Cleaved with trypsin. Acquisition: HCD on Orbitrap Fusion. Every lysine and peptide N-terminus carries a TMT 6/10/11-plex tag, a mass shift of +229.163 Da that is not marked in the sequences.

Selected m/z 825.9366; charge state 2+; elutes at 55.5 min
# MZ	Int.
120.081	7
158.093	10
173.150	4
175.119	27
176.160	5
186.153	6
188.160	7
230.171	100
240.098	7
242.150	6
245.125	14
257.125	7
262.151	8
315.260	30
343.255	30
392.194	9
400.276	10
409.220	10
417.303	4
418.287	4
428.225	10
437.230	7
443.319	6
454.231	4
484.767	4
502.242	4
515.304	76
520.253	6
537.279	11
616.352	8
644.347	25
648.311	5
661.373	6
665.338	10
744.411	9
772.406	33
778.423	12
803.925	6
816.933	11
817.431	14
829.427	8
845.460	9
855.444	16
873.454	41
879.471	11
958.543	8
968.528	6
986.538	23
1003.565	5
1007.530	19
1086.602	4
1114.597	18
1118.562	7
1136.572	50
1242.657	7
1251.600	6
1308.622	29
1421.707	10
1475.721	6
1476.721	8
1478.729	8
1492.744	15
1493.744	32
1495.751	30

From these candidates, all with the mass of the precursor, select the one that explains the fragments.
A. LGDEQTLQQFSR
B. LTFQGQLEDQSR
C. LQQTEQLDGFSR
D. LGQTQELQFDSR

Answer: A
Match counts for b and y ions: 20 for A, 4 for B, 6 for C and 6 for D.

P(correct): 99%
Marked peaks: 230.171 [intact tag]; 515.304 [b3]; 1136.572 [y9]; 873.454 [b6]; 772.406 [b5]; 315.260 [a1]; 343.255 [b1]; 1308.622 [y11]; 175.119 [y1]; 644.347 [b4]; 986.538 [b7]; 1007.530 [y8]; 1114.597 [b8]; 855.444 [b6-H2O]; 817.431 [parent-NH3^2+]; 245.125 [y2-NH3]; 778.423 [y6]; 879.471 [y7]; 816.933 [parent-H2O^2+]; 537.279 [y4]; 400.276 [b2]; 665.338 [y5]; 409.220 [y3]; 158.093 [y1-NH3]; 392.194 [y3-NH3]; 744.411 [a5]; 845.460 [a6]; 262.151 [y2]; 616.352 [a4]; 958.543 [a7]; 120.081 [Imm-F]; 257.125 [internal QQ]; 1118.562 [y9-H2O]; 1242.657 [b9]; 1251.600 [y10]; 242.150 [internal LQ]; 520.253 [y4-NH3]; 968.528 [b7-H2O]; 648.311 [y5-NH3]; 1086.602 [a8]